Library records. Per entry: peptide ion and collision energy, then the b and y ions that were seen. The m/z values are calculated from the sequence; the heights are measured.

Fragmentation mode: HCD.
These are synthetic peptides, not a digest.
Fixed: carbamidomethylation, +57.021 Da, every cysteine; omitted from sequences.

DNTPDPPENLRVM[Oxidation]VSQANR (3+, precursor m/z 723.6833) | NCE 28
-----
(230.077; 18) = b2
(331.125; 12) = b3
(538.785; 1) = y9^2
(652.349; 1) = y11^2
(765.396; 11) = y13^2
(813.923; 100) = y14^2
(871.436; 5) = y15^2
(919.963; 32) = y16^2
(920.462; 30) = y8
(970.486; 2) = y17^2
-----

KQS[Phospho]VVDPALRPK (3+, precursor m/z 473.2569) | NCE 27
-----
(147.113; 3) = y1
(244.166; 4) = y2
(257.161; 4) = b2
(311.652; 1) = b5^2
(341.224; 100) = y6^2
(369.165; 1) = b6^2
(398.737; 9) = y7^2
(400.267; 6) = y3
(417.691; 4) = b7^2
(497.806; 1) = y9^2
(513.351; 31) = y4
(523.228; 4) = b4
(584.388; 21) = y5
(622.296; 6) = b5
(681.441; 36) = y6
(737.323; 35) = b6
(796.468; 7) = y7
(905.413; 2) = b8
-----

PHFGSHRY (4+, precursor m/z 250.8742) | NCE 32
-----
(118.063; 22) = b2^2
(182.081; 4) = y1
(235.119; 100) = b2
(238.124; 76) = y3^2
(281.640; 24) = y4^2
(310.151; 8) = y5^2
(338.182; 64) = y2
(382.187; 2) = b3
(439.209; 5) = b4
(475.241; 41) = y3
(562.273; 12) = y4
(619.295; 24) = y5
-----